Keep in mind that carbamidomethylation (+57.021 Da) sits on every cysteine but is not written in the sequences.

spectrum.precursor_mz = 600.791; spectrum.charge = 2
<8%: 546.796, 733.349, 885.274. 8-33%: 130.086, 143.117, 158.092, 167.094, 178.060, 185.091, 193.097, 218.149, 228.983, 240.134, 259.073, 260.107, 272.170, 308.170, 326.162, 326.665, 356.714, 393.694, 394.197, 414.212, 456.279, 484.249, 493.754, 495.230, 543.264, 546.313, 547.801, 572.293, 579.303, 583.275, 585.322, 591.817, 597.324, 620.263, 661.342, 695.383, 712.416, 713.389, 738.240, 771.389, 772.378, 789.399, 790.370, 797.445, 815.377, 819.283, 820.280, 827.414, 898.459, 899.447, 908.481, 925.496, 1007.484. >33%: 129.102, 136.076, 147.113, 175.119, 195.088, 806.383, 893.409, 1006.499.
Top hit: GHLSPENYQR
Estimated probability: 90%
Close rivals: nothing close
Mods: none
Calculated mass: 1199.5683 Da
Share of listed intensity explained: 30%
Measured neutral mass: 1199.567 Da
Stretches of unproven order: G1-H2, P5-Q9
Ion assignments: {"b2": 195.09, "y7": 893.41, "y8": 1006.50, "y1": 175.12, "imm Y": 136.08, "y6": 806.38, "a2": 167.09, "b3": 308.17, "y1-NH3": 158.09}

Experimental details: Proteins were cut into peptides with trypsin. Tandem mass spectra were obtained on Orbitrap Exploris 480 by means of HCD fragmentation.